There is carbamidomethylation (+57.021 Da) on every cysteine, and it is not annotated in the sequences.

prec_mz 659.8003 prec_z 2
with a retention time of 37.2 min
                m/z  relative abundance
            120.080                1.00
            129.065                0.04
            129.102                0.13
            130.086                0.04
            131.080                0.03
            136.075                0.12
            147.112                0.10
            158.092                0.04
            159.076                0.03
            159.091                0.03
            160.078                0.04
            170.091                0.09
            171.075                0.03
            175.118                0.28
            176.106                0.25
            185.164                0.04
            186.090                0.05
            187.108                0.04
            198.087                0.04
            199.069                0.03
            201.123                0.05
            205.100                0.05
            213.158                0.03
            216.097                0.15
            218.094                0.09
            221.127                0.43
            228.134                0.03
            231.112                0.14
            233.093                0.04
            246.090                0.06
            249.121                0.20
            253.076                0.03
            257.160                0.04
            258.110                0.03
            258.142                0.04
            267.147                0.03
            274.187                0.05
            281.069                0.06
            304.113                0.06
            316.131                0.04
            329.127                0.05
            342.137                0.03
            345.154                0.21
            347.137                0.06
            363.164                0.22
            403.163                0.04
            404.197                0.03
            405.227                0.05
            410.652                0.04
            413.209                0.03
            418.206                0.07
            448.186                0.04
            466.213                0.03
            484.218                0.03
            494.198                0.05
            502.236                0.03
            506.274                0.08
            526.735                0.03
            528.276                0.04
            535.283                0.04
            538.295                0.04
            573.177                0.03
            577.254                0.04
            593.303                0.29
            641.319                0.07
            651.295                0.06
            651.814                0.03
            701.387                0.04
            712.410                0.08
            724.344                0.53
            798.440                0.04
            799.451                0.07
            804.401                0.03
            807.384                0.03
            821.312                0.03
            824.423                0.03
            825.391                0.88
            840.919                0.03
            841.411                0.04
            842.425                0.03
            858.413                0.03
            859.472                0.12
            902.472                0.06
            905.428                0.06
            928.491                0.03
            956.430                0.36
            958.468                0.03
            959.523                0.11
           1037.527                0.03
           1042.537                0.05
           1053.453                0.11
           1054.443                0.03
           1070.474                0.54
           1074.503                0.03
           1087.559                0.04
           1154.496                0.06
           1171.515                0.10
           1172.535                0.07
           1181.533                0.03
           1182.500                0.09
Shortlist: {"FTNMTMSTMVR": "99%"}
Molecular formula: C54H91N15O17S3
Monoisotopic mass: 1317.5879 Da
Precursor mass error: -1.4 ppm
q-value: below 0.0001
Source protein: Serine/threonine-protein phosphatase Pgam5, mitochondrial (pgam-5, Q09422)
Species: Caenorhabditis elegans
Observed mass: 1317.586 Da
Order not fixed by the main ion series: none
Assigned peaks: 120.080 [imm(F)]; 158.092 [y1-NH3]; 175.118 [y1]; 198.087 [TN-H2O internal]; 205.100 [MT-CO internal]; 216.097 [TN internal]; 218.094 [NM-CO internal]; 221.127 [a2]; 231.112 [b2-H2O]; 233.093 [MT internal]; 246.090 [NM internal]; 249.121 [b2]; 257.160 [y2-NH3]; 274.187 [y2]; 329.127 [TNM-H2O internal]; 345.154 [b3-H2O]; 347.137 [TNM internal]; 363.164 [b3]; 404.197 [y7-H2O(2+)]; 405.227 [y3]; 448.186 [TNMT internal]; 494.198 [b4]; 506.274 [y4]; 526.735 [y9-H2O(2+)]; 577.254 [y10-H2O(2+)]; 593.303 [y5]; 651.295 [precursor-NH3(2+)]; 724.344 [y6]; 807.384 [y7-H2O]; 825.391 [y7]; 956.430 [y8]; 1053.453 [y9-NH3]; 1070.474 [y9]; 1154.496 [y10-NH3]; 1171.515 [y10]

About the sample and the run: Sample species: Caenorhabditis elegans. Sample details: material: embryos; treatment: heat stress (26 °C); extract: GFP-Trap immunoprecipitation. Protease: trypsin. Instrument and fragmentation method: Orbitrap Exploris 480, HCD.